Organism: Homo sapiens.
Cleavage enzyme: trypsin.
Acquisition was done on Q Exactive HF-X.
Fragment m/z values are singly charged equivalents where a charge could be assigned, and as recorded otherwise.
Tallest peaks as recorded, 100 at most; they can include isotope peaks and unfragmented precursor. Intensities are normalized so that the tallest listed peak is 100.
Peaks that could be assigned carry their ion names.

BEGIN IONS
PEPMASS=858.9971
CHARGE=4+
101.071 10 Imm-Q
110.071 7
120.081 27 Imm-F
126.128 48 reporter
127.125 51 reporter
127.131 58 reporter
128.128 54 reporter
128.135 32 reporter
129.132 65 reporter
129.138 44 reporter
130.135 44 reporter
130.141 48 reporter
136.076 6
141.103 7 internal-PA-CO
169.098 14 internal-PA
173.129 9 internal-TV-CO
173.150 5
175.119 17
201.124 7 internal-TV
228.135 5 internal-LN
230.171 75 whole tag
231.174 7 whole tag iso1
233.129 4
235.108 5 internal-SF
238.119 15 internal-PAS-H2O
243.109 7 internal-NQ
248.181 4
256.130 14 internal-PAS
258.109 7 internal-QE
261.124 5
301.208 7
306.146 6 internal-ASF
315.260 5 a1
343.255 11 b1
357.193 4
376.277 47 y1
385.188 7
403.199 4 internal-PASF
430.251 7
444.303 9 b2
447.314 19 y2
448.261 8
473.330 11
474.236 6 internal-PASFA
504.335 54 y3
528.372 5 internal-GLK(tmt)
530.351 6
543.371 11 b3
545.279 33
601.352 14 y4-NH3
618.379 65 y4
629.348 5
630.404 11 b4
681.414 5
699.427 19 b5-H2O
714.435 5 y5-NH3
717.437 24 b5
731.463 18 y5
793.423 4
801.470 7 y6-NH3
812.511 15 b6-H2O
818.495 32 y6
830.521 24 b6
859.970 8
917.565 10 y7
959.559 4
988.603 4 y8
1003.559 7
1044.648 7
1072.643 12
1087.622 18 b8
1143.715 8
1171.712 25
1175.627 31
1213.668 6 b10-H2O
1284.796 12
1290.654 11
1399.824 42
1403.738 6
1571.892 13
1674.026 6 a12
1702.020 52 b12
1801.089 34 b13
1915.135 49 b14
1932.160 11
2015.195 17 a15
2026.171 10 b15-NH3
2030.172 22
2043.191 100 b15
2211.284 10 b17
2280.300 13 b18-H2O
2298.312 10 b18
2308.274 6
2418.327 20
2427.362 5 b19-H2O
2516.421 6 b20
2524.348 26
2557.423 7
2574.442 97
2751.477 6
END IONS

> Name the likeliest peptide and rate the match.
#1 (tmt)-LTVSSLQESGLK(tmt)VNQPASFAVSLNGAK(tmt) - almost certain

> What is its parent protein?
Filamin-A (FLNA, P21333), residues 2335 to 2361.

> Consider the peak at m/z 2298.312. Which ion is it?
m/z 2298.312 is labelled b18, which refers to the first 18 residues (LTVSSLQESGLKVNQPAS), charge 1+.

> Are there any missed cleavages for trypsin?
Cleavage was missed after K12, for a total of 1.

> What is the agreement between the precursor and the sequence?
By calculation the m/z is 858.9972, which means an error of -0.1 ppm.